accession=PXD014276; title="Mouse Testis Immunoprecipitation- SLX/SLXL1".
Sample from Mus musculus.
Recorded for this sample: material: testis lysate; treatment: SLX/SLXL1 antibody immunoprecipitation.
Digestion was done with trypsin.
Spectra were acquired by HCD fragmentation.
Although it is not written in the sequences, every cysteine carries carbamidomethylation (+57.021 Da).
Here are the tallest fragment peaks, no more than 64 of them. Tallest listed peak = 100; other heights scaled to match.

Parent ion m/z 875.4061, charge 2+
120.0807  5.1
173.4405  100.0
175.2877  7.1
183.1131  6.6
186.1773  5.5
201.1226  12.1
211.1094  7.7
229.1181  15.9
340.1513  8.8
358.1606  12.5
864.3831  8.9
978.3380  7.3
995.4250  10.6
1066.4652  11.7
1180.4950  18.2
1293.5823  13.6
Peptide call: EVEVLNAMMEEEAQK
Assignment confidence: very high
Alternative assignments: none
Mods: none
Chemical formula: C72H120N18O28S2
Calculated mass: 1748.7961 Da
Explained intensity: 48%
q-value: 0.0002
Neutral mass: 1748.798 Da
Matched peaks: y10 = 1180.4950; b2 = 229.1181; y11 = 1293.5823; b3 = 358.1606; a2 = 201.1226; y9 = 1066.4652; y8 = 995.4250; y7 = 864.3831; b3-H2O = 340.1513; b2-H2O = 211.1094